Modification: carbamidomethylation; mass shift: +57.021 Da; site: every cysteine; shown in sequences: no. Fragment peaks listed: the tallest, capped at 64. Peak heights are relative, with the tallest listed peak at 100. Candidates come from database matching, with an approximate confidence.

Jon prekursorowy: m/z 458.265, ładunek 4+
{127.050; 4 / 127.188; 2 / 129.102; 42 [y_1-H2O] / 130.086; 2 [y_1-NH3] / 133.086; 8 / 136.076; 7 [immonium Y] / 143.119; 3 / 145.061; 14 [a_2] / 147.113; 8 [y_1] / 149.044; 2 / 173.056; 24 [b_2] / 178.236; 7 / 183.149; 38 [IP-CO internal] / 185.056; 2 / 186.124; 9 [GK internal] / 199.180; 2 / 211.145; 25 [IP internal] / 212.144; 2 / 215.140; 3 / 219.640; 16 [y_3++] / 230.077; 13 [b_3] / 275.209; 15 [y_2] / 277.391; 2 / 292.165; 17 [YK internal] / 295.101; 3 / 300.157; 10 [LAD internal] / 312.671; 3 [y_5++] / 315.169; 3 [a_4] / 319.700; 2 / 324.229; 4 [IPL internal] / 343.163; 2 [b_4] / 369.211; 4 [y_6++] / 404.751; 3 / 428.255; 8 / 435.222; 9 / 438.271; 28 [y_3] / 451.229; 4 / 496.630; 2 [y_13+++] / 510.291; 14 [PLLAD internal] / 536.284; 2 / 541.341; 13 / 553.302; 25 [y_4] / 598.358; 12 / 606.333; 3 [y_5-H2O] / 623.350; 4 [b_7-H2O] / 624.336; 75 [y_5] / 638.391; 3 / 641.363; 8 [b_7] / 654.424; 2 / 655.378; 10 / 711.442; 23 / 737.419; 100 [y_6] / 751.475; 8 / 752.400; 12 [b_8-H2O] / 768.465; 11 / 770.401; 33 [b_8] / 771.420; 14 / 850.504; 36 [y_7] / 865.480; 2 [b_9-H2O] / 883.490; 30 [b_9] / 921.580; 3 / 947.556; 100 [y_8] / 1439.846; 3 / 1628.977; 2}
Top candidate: DGGLGKLEIPLLADYKK 99%
Elemental formula: C84H140N20O25; Share of listed intensity explained: 81%; Precursor neutral mass: 1829.031 Da

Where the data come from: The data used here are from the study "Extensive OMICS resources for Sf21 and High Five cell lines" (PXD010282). The study covers Spodoptera frugiperda and Trichoplusia ni. Recorded for this sample: strain: High Five; material: cells; extract: tryptic peptides, high pH reversed-phase prefractionated; method: MaxQuant Andromeda peak list, HCD FTMS. Digested with trypsin. Where isotope peaks gave a fragment's charge, it was converted to its singly charged m/z.